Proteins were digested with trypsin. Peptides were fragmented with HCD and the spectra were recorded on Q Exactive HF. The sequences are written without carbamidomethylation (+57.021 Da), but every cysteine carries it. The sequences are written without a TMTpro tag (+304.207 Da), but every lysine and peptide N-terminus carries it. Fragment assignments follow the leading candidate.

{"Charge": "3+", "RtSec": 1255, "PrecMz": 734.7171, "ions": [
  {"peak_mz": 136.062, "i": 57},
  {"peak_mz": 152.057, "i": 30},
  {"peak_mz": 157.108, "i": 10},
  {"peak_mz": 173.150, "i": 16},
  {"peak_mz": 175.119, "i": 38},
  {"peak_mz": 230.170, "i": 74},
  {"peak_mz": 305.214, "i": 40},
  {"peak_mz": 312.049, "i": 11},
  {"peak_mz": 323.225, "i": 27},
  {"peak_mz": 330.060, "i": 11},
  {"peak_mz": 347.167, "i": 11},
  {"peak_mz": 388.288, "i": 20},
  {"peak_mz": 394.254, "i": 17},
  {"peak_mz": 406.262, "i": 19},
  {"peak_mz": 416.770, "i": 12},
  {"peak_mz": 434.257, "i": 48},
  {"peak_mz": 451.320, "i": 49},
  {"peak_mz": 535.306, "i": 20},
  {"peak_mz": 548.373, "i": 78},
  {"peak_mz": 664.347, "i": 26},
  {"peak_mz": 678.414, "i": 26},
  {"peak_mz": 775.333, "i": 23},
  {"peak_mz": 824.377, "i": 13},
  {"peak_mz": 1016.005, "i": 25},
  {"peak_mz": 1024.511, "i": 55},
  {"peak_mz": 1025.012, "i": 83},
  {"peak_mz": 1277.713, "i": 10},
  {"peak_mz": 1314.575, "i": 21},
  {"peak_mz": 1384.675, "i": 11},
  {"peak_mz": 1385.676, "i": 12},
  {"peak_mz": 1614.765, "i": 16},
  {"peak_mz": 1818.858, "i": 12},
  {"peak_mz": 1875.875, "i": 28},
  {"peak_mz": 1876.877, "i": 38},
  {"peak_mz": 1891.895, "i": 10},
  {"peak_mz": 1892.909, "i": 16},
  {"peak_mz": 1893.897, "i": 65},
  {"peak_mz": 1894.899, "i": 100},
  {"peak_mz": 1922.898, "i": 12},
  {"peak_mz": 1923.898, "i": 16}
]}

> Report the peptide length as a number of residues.
13 residues long.

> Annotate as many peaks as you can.
- y1, 451.320
- y2, 548.373
- y4^2+, 416.770
- y8, 1277.713
- b1, 434.257
- b2, 535.306
- b3, 664.347
- b4, 824.377
- a1, 406.262
- intact tag, 305.214

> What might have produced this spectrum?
{"ETECTSTQERQPK": "almost certain, 99%"}

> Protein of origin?
Neutrophilic granule protein (Ngp, O08692), residues 73 to 85.

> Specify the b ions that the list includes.
b1, b2, b3 and b4.

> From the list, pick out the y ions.
y1, y2, y4 and y8.